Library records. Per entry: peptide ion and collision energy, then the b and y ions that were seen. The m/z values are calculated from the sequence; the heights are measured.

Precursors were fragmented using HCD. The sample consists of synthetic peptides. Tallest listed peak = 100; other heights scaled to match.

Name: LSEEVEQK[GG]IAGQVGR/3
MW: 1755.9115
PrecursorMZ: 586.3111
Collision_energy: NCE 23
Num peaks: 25
175.119 3 y1
201.123 25 b2
232.140 4 y2
294.167 4 y6 2+
331.209 4 y3
350.709 4 y7 2+
459.209 9 b4
459.267 5 y4
471.778 9 y8 2+
516.289 50 y5
529.262 17 b8 2+
535.807 8 y9 2+
558.277 17 b5
585.804 100 b9 2+
587.326 76 y6
600.328 15 y10 2+
621.322 7 b10 2+
649.862 15 y11 2+
687.320 5 b6
700.410 21 y7
714.384 22 y12 2+
778.905 56 y13 2+
815.378 9 b7
822.421 56 y14 2+
1057.516 14 b8

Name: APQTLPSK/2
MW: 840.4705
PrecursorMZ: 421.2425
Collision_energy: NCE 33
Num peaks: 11
147.113 47 y1
169.097 10 b2
234.145 17 y2
297.156 2 b3
331.198 100 y3
385.724 84 y7 2+
398.203 3 b4
444.282 15 y4
545.329 31 y5
673.388 25 y6
770.441 6 y7

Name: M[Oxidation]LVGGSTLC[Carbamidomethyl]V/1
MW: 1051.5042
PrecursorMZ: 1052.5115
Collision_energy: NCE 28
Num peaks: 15
261.127 60 b2
278.117 98 y2
360.195 100 b3
391.201 28 y3
417.217 11 b4
474.238 35 b5
492.249 15 y4
561.270 35 b6
579.281 10 y5
636.302 10 y6
662.318 37 b7
693.324 53 y7
775.402 54 b8
792.392 56 y8
935.432 24 b9

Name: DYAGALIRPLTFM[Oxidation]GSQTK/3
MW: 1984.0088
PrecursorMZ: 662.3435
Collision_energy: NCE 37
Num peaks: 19
147.113 30 y1
248.160 49 y2
279.098 100 b2
350.135 20 b3
376.219 4 y3
407.156 9 b4
463.251 10 y4
478.193 8 b5
520.273 19 y5
641.335 7 y11 2+
667.308 4 y6
697.877 21 y12 2+
754.419 17 y13 2+
789.937 4 y14 2+
814.376 3 y7
818.448 39 y15 2+
853.967 36 y16 2+
915.424 3 y8
1125.561 11 y10